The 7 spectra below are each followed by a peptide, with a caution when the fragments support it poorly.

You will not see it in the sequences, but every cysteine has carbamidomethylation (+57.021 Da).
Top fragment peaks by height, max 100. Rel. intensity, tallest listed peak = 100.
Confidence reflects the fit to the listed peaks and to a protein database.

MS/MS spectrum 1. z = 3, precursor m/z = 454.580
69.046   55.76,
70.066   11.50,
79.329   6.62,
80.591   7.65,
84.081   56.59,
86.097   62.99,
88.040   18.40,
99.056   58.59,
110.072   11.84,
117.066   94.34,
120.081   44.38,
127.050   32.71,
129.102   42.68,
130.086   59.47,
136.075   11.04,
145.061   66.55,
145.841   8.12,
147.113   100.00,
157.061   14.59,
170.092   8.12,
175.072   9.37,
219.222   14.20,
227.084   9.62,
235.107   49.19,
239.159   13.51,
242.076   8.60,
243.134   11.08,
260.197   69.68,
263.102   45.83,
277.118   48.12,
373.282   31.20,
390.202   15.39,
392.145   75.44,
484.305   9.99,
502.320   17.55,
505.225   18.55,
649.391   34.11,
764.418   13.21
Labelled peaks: y(1) 147.11 | y(2) 260.20 | y(3) 373.28 | y(6) 764.42 | b(1) 157.06 | y(1)-H2O 129.10 | y(1)-NH3 130.09 | internal EN(deam)F 392.15 | internal EN(deam)FL 505.23 | imm. K-NH3 84.08 | imm. L/I 86.10 | imm. F 120.08
Putative peptide: (ac)-NIEAKEN(deam)FLIK 98%
Modifications: acetylation on the N-terminus and deamidation on N7; Calculated mass: 1360.7238 Da; Explained intensity: 46%

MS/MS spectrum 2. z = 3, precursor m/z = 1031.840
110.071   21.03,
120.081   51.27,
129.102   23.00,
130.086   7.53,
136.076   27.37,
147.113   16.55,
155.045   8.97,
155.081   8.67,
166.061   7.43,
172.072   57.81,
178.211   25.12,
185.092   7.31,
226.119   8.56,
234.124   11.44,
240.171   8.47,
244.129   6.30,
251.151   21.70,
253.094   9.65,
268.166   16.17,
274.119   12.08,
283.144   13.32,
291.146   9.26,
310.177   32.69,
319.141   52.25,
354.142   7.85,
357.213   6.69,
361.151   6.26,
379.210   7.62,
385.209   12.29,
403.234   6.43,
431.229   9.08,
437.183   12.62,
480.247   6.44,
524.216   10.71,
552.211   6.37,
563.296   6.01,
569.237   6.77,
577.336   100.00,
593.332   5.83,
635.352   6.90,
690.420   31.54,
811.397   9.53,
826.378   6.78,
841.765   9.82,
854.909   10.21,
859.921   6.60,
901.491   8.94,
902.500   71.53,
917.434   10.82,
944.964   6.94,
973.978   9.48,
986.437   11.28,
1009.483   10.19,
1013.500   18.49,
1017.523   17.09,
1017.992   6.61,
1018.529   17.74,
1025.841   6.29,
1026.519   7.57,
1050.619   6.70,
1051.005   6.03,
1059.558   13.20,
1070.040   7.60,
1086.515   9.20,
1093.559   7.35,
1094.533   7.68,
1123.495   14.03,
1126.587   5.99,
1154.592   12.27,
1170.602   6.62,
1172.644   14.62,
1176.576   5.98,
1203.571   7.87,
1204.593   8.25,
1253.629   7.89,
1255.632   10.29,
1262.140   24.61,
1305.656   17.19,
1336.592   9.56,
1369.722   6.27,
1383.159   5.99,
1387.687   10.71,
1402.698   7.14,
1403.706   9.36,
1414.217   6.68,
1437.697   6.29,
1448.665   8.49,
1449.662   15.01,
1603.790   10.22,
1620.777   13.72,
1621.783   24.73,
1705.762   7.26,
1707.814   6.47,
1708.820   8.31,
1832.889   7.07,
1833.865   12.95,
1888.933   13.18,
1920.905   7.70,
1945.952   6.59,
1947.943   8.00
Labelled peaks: no ion series assigned
Putative peptide: not identified

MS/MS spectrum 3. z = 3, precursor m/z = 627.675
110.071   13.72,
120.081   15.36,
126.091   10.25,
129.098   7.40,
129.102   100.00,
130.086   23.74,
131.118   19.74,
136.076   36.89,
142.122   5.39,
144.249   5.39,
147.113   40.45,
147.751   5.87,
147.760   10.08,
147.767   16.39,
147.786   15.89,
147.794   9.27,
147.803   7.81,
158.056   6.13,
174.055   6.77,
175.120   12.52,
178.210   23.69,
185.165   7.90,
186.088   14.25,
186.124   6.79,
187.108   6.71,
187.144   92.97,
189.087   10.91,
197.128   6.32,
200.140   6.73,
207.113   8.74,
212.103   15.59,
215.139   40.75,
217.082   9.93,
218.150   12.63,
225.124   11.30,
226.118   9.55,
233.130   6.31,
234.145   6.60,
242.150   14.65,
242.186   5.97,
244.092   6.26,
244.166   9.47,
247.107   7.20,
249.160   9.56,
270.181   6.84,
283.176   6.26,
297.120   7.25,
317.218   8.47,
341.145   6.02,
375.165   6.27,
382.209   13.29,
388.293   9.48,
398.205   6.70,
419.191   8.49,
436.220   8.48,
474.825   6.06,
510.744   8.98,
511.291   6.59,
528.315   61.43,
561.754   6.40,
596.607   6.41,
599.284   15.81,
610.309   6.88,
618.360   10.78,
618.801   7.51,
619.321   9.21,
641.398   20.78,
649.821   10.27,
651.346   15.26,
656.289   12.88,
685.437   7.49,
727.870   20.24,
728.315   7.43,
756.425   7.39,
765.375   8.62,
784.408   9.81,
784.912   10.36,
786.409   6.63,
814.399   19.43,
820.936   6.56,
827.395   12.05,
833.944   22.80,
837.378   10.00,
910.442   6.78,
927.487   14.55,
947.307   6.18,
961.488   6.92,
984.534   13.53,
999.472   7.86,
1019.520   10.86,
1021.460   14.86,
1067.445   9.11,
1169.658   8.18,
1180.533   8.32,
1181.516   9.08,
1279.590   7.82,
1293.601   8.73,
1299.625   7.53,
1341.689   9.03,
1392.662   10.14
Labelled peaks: no ion series assigned
Putative peptide: unknown

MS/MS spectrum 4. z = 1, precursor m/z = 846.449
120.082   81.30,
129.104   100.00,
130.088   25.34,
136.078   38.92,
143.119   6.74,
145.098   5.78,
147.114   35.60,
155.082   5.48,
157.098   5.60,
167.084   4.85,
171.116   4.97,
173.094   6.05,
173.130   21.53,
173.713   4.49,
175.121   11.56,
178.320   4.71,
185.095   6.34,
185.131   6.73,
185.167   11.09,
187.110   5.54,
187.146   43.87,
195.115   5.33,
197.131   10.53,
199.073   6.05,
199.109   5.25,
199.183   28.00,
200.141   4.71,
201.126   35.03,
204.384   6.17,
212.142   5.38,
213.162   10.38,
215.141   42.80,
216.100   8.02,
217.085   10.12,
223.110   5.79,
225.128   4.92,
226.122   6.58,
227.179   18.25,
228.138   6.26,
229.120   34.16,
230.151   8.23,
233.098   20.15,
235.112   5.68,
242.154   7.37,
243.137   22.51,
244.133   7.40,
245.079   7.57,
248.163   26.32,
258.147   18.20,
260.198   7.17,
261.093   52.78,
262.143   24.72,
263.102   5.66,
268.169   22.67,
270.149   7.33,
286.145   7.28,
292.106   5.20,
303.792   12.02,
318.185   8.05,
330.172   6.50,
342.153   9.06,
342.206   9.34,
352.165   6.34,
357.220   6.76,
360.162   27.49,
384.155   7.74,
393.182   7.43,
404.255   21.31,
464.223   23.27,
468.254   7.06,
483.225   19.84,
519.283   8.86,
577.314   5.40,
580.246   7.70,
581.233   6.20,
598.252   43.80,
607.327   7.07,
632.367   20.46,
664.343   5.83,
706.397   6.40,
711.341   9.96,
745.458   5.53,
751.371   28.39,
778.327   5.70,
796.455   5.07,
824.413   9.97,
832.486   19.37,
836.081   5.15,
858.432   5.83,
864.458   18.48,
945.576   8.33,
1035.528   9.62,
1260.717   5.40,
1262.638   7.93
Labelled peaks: no ion series assigned
Putative peptide: not identified

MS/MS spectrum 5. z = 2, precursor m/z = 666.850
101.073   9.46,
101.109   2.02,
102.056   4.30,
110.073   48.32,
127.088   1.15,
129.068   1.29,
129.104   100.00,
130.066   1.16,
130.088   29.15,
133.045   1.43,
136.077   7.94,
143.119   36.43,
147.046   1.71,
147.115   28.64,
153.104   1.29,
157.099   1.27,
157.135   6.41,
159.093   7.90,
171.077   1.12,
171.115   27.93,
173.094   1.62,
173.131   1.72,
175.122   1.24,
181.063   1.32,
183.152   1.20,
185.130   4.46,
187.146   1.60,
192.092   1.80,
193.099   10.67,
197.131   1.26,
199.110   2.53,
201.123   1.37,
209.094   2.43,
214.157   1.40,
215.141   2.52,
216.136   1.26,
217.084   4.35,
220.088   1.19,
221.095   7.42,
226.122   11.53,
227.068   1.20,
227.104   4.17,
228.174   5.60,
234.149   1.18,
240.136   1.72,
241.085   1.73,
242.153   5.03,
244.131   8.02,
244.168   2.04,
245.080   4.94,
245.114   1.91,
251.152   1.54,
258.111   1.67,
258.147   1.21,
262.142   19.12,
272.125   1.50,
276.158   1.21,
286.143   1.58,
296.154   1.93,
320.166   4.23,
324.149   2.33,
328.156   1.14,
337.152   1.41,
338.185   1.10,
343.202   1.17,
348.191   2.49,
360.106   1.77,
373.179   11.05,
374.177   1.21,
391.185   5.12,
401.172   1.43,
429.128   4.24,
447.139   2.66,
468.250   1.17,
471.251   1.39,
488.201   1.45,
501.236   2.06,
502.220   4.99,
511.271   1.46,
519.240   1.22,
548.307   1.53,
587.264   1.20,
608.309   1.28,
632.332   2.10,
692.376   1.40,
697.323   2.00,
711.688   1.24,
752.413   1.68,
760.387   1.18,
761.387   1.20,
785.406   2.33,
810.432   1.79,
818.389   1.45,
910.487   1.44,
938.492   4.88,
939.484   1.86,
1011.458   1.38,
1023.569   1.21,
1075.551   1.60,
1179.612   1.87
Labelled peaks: no ion series assigned
Putative peptide: none found

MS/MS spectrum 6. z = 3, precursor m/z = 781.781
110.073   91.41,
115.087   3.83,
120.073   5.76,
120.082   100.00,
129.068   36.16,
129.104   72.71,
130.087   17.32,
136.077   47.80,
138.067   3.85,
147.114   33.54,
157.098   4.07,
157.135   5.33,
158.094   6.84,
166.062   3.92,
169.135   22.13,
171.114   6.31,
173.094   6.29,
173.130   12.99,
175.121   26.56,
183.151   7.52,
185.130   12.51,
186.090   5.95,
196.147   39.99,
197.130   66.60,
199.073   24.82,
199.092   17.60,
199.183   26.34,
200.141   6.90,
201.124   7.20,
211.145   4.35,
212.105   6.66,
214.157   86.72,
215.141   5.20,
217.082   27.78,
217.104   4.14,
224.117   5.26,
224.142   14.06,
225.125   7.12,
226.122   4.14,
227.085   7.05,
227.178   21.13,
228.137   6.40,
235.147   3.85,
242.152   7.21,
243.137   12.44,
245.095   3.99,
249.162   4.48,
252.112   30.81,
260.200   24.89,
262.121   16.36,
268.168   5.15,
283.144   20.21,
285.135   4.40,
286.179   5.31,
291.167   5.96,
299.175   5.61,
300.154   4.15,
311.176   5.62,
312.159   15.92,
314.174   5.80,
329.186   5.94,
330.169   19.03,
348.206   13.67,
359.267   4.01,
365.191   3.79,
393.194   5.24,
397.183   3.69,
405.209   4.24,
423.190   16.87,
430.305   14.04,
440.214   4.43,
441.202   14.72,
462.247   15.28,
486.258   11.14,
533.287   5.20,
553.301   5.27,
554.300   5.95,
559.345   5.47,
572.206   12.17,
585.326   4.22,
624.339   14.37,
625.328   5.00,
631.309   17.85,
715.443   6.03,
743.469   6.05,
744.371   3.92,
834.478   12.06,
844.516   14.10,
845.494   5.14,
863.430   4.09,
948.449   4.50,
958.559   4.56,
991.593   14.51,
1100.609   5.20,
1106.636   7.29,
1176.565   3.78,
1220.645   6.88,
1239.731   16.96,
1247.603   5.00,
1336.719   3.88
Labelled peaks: no ion series assigned
Putative peptide: no reliable match

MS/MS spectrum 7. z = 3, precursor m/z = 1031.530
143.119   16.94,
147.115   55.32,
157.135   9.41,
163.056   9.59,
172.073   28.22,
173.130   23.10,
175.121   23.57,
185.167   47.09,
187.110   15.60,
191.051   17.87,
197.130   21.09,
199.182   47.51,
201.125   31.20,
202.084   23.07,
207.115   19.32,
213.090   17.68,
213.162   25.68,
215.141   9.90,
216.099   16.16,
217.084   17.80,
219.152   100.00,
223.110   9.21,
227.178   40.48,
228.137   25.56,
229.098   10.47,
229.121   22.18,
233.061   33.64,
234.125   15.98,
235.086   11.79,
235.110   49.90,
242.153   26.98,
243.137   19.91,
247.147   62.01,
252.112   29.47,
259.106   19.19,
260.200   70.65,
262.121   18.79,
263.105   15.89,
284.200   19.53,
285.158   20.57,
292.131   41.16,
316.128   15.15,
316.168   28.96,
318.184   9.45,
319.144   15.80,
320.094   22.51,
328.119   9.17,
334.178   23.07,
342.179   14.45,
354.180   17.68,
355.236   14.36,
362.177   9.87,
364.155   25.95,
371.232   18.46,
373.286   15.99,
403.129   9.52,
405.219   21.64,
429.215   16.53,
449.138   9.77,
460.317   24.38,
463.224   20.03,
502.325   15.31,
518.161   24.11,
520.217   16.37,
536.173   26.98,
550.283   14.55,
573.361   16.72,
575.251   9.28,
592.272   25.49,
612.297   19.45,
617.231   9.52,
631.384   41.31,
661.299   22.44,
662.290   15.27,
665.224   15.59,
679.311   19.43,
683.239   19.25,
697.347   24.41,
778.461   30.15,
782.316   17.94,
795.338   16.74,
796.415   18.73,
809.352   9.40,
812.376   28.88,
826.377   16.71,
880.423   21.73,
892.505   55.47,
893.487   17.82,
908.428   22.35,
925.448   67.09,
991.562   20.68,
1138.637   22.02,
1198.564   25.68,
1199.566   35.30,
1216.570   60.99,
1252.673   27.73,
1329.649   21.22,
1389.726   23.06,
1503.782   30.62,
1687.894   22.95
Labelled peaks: y(1) 147.12 | y(2) 260.20 | y(3) 373.29 | y(4) 460.32 | y(6) 631.38 | y(7) 778.46 | y(8) 892.51 | y(9) 991.56 | y(10) 1138.64 | y(11) 1252.67 | y(12) 1389.73 | y(13) 1503.78 | y(15) 1687.89 | b(3) 242.15 | b(4) 355.24 | internal GNS 259.11 | internal GLL 284.20 | internal FVA 318.18 | internal NFG 319.14 | internal DFV 362.18 | internal TDF 364.16 | internal TDFV 463.22
Putative peptide: AGLLLVSCETDFVALNHNFVNFGNSLIK 99%
Modifications: only the fixed ones; Calculated mass: 3091.5801 Da; Explained intensity: 25%

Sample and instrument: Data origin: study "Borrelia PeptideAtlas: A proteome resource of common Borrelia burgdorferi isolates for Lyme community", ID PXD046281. Taxon: Borreliella burgdorferi.